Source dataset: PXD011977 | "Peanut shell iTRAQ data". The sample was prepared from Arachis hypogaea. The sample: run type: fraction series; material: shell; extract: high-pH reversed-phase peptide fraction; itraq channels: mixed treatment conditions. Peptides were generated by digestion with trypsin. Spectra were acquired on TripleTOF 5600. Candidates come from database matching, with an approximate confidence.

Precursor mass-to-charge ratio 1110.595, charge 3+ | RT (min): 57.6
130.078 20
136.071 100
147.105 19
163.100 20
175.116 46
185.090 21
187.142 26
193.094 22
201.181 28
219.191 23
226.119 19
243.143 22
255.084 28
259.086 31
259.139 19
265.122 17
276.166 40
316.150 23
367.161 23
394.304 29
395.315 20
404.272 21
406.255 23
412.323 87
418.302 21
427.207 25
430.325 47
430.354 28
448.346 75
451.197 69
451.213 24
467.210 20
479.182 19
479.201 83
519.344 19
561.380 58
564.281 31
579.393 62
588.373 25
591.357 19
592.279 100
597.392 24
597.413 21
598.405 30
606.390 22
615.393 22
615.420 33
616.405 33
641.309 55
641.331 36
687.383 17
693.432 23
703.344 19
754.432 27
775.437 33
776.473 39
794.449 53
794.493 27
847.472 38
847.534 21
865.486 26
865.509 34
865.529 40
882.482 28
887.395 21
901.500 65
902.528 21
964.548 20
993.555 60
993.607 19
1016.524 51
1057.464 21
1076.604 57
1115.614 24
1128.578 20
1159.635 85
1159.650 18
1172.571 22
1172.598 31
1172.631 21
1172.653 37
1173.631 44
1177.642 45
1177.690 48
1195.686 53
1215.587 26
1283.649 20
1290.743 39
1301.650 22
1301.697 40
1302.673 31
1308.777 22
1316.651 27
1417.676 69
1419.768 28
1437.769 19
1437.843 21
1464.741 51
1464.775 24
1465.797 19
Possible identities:
1. [+304.2054]-TLSSTAQTTIEIDSLYEGVDFYTTITR, fairly confident, 90%
PTMs: an iTRAQ 8-plex tag on the N-terminus; Backbone bonds with an ion: 12 of 26; Protein match: Heat shock cognate 70 kDa protein (Ahy_A04g017192, A0A445DA84); Protein positions: 106-132; Protein's organism: Arachis hypogaea; Order not shown by the fragments: S3-T5, T8-E11, I12-Y16, G18-V19, D20-Y22, T23-I25
Ions assigned:
y1	175.116
y2-NH3	259.139
y2	276.166
int. IDS	316.150
b1	406.255
b2	519.344
b3-H2O	588.373
y5	591.357
b5	794.449
b6-H2O	847.472
b6	865.486
b7	993.555
y8	1016.524
b8-H2O	1076.604
y10	1172.598
b9-H2O	1177.642
y11-H2O	1283.649
b10-H2O	1290.743
y11	1301.650
b11-H2O	1419.768
b11	1437.769